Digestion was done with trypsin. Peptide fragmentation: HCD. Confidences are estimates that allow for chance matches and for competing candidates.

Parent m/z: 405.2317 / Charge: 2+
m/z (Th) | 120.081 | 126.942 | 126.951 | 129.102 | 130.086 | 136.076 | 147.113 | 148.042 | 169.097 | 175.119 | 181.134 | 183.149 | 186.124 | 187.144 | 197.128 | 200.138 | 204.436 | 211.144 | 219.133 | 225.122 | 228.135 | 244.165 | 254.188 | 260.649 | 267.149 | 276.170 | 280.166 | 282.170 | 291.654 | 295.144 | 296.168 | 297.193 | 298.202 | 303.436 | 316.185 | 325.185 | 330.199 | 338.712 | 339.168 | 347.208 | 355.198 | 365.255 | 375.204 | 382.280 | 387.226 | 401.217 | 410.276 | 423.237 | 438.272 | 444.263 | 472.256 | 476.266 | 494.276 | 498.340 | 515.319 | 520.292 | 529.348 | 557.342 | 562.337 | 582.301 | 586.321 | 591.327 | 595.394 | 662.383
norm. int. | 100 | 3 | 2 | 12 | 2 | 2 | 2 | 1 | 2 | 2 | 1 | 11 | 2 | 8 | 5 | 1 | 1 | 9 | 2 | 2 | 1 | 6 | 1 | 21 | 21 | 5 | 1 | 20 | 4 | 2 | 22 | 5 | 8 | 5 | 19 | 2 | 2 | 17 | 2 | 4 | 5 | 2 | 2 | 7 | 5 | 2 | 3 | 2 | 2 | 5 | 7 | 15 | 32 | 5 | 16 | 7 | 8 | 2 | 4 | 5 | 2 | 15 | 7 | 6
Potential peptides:
1) FFKAPIS (98%)
Modifications: none
Molecular formula: C41H60N8O9
Calculated monoisotopic mass: 808.4483 Da
Matched intensity: 60%
Backbone bonds with an ion: 5 of 6
Matched peaks: 120.081 [imm. F]; 169.097 [AP internal]; 183.149 [PI-CO internal]; 200.138 [KA internal]; 211.144 [PI internal]; 219.133 [y2]; 267.149 [a2]; 276.170 [FK internal]; 295.144 [b2]; 296.168 [b5 2+]; 297.193 [KAP internal]; 316.185 [y3]; 347.208 [FKA internal]; 387.226 [y4]; 410.276 [KAPI internal]; 423.237 [b3]; 444.263 [FKAP internal]; 476.266 [b4-H2O]; 494.276 [b4]; 515.319 [y5]; 591.327 [b5]; 662.383 [y6]